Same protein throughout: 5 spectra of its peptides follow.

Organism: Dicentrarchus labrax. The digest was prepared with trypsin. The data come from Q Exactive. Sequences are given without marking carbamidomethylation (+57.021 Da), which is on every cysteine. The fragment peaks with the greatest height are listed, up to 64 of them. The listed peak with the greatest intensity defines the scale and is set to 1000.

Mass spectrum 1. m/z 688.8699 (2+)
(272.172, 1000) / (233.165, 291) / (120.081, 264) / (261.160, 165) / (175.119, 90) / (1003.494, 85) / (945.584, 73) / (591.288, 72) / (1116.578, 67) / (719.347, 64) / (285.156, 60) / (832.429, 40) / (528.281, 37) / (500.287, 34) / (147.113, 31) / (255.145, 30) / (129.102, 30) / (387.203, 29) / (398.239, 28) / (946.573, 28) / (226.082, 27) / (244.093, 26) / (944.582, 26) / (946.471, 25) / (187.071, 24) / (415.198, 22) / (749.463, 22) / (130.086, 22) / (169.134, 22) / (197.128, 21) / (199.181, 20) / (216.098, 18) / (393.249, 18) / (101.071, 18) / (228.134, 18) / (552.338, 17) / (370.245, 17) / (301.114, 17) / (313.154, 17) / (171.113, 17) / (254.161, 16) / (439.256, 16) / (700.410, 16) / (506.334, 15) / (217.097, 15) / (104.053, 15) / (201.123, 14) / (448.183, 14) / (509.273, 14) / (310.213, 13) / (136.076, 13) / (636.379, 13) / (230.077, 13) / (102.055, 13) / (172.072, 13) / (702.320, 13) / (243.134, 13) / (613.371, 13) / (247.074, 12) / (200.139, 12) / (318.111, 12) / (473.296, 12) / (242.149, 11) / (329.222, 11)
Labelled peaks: y1 175.12, y2 272.17, y5 591.29, y6 719.35, y7 832.43, y8 946.47, y9 1003.49, y10 1116.58, b2 261.16, y2-H2O 254.16, y2-NH3 255.15, y6-NH3 702.32, b5-NH3 528.28, a2 233.17, internal LG 171.11, internal GN 172.07, internal NL-CO 200.14, internal NL 228.13, internal LQ 242.15, internal LGN 285.16, internal LLGN 398.24, internal QGFD 448.18, immonium Q 101.07, immonium F 120.08
Match: FLLGNLQGFDPR
Estimated confidence: 0.99
Alternatives: none
Likely co-fragmented peptide: ADNEPVIELFVK (2+, m/z 687.37): y1 147.11, b2 187.07, b3 301.11, y3 393.25, y4 506.33, y8 944.58

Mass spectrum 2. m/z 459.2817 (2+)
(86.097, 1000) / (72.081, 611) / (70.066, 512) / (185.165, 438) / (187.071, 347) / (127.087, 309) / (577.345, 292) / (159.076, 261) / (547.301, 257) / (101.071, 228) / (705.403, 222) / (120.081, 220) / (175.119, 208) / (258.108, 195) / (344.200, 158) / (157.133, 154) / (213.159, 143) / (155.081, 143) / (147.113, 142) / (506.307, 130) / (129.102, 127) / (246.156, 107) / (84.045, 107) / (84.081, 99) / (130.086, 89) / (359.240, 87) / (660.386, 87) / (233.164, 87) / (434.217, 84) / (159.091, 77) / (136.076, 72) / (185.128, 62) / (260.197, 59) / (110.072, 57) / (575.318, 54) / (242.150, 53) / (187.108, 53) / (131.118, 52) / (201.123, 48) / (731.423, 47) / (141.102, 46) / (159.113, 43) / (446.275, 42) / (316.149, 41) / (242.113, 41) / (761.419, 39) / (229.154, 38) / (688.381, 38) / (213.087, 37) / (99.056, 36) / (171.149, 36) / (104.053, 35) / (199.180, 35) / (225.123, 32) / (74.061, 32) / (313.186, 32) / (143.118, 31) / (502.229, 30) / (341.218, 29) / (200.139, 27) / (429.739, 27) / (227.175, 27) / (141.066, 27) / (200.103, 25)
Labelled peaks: y1 175.12, y2 246.16, y3 359.24, y4 506.31, y5 577.35, y6 705.40, b2 213.16, b3 341.22, y6-NH3 688.38, a2 185.17, internal IA-CO 157.13, internal IA 185.13, internal QA 200.10, internal LQ 242.15, internal LQA 313.19, immonium V 72.08, immonium Q-NH3 84.05, immonium L/I 86.10, immonium Q 101.07, immonium F 120.08
Match: VLQAFIAR
Estimated confidence: 0.99
Alternatives: none

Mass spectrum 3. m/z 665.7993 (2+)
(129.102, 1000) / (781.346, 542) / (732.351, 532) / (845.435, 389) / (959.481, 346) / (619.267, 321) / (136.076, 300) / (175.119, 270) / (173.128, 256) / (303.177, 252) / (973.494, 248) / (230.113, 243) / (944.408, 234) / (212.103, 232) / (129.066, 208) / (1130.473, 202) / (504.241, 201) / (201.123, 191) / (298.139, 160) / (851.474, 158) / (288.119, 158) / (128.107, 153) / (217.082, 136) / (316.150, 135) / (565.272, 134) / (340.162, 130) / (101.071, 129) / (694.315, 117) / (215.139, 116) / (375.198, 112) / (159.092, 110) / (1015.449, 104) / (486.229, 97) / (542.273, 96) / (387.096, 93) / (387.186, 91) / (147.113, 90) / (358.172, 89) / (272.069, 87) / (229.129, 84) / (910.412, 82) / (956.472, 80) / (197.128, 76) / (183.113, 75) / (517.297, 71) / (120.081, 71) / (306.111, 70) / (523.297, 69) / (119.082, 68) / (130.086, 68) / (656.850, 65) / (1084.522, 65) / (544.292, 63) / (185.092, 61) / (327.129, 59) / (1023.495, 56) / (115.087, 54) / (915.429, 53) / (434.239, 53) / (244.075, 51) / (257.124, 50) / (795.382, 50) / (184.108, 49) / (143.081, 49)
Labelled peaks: y1 175.12, y3 303.18, y5 565.27, y6 694.32, y7 781.35, y8 944.41, y9 1015.45, y10 1130.47, b2 201.12, b3 316.15, b4 387.19, b2-H2O 183.11, b3-H2O 298.14, b6-H2O 619.27, a2 173.13, internal TDA 288.12, immonium F 120.08, immonium Y 136.08
Match: VTDAYSEFDAGR
Estimated confidence: 0.99
Alternatives: none
Likely co-fragmented peptide: GATQQILDEAER (2+, m/z 665.83): b2 129.07, b3 230.11, b4 358.17, y3 375.20, b5 486.23, y4 504.24, y6 732.35, y7 845.44, b9 956.47, y8 973.49

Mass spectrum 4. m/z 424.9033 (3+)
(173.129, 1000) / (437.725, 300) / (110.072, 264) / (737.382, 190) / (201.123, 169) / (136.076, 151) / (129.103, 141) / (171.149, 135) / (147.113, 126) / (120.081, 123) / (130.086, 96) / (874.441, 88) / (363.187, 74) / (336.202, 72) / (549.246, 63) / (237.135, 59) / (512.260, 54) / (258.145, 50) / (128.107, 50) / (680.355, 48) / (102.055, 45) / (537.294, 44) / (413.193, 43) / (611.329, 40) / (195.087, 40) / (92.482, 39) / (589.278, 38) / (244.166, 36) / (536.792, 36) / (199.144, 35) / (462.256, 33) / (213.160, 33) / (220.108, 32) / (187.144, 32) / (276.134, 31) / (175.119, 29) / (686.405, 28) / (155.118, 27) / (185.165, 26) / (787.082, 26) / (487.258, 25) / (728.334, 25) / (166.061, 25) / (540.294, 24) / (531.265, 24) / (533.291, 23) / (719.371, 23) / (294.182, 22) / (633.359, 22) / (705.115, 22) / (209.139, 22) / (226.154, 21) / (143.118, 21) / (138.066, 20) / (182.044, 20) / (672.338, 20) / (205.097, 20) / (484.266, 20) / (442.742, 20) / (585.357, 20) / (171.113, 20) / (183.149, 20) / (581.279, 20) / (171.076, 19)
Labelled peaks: y1 147.11, y3 363.19, y4 462.26, y5 533.29, y6 680.36, y7 737.38, y8 874.44, y8²⁺ 437.73, y9²⁺ 487.26, y10²⁺ 536.79, b2 201.12, y1-H2O 129.10, y1-NH3 130.09, y2-H2O 258.15, y7-H2O 719.37, a2 173.13, internal AV-CO 143.12, internal AV 171.11, internal VV-CO 171.15, internal LV-CO 185.17, internal HG 195.09, internal VV 199.14, internal GF 205.10, internal VH-CO 209.14, internal LV 213.16, internal VH 237.14, internal GFA 276.13, internal VVH 336.20, internal HGFA 413.19, immonium E 102.06, immonium H 110.07, immonium F 120.08, y10²⁺ isotope 537.29
Match: SLVVHGFAVSEK
Estimated confidence: 0.99
Alternatives: none

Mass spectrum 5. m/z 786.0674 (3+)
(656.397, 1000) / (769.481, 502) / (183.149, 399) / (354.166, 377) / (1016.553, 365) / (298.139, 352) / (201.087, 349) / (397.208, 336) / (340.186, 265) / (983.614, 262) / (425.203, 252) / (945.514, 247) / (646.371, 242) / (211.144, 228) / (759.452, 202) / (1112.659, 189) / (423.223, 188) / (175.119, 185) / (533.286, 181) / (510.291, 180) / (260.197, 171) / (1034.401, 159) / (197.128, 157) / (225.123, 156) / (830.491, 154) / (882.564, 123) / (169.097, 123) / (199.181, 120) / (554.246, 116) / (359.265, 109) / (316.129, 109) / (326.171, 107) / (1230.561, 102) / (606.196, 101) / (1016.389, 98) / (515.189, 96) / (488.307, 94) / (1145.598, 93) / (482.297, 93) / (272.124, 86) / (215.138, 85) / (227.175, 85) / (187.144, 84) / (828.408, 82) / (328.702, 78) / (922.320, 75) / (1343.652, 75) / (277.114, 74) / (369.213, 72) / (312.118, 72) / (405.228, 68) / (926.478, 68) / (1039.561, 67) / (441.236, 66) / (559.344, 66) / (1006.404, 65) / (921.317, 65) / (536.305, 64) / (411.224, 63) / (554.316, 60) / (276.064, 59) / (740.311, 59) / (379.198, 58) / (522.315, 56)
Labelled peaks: y2 260.20, y3 359.27, y4 488.31, y5 559.34, y6 656.40, y6²⁺ 328.70, y7 769.48, y8 882.56, y9 983.61, y10 1112.66, b5 606.20, b7 921.32, b8 1034.40, b8-H2O 1016.39, a8 1006.40, internal PAE 298.14, internal ELP 340.19, internal PAEV 397.21, internal LPAE 411.22, internal PIET 441.24, internal PAEVL 510.29, internal PIETL 554.32, b7 isotope 922.32
Match: GSDCWWELPIETLLPAEVLK
Estimated confidence: 0.99
Alternatives: none

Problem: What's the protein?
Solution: Isoleucine--tRNA ligase, mitochondrial (iars2, A0A8C4GS66).

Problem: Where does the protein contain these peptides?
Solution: GSDCWWELPIETLLPAEVLK (561-580), SLVVHGFAVSEK (677-688), FLLGNLQGFDPR (758-769), VTDAYSEFDAGR (796-807), VLQAFIAR (811-818).

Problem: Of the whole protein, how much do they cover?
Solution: They account for 64 of the protein's 1039 residues (6%).